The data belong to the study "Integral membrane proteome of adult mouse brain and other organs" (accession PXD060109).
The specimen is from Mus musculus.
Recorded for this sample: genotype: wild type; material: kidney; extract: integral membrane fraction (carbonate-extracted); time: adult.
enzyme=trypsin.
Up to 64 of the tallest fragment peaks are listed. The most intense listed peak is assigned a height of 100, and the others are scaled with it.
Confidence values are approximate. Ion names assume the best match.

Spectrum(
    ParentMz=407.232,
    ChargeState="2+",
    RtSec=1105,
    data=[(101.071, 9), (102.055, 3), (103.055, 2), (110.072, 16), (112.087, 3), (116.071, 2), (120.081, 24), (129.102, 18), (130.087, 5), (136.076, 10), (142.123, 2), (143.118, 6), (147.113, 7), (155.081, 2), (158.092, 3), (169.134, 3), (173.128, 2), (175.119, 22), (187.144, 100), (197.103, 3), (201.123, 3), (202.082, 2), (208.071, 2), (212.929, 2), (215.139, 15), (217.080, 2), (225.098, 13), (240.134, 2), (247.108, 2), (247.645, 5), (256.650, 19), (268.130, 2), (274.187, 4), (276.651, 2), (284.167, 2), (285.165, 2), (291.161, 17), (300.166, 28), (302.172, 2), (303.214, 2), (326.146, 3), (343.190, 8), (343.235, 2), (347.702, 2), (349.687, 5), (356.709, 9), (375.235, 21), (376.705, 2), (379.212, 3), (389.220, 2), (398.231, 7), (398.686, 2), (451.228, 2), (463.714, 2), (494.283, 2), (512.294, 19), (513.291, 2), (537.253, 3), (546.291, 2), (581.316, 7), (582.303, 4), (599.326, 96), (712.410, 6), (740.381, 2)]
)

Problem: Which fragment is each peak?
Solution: 175.119 y1+ +R, 274.187 y2+ +V, 375.235 y3+ +T, 512.294 y4+ +H, 256.650 y4++, 599.326 y5+ +S, 300.166 y5++, 712.410 y6+ +L, 356.709 y6++, 215.139 b2+ +TL, 302.172 b3+ +S, 158.092 y1-NH3+, 494.283 y4-H2O+, 247.645 y4-H2O++, 581.316 y5-H2O+, 582.303 y5-NH3+, 291.161 y5-H2O++, 347.702 y6-H2O++, 187.144 a2+, 398.231 parent-H2O++, 173.128 internal-LS-CO, 197.103 internal-SH-CO, 201.123 internal-LS, 225.098 internal-SH, 326.146 internal-SHT, 110.072 immonium H, 112.087 immonium R-NH3

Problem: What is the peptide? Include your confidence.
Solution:
#1 TLSHTVR | very strong

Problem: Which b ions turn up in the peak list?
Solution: b2 and b3.

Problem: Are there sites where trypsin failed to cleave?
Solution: Count: 0.

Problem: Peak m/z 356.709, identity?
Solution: The peak at m/z 356.709 is assigned to y6++, which represents the last 6 residues (LSHTVR), charge 2+.

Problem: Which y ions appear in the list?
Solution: y1, y2, y3, y4, y5 and y6.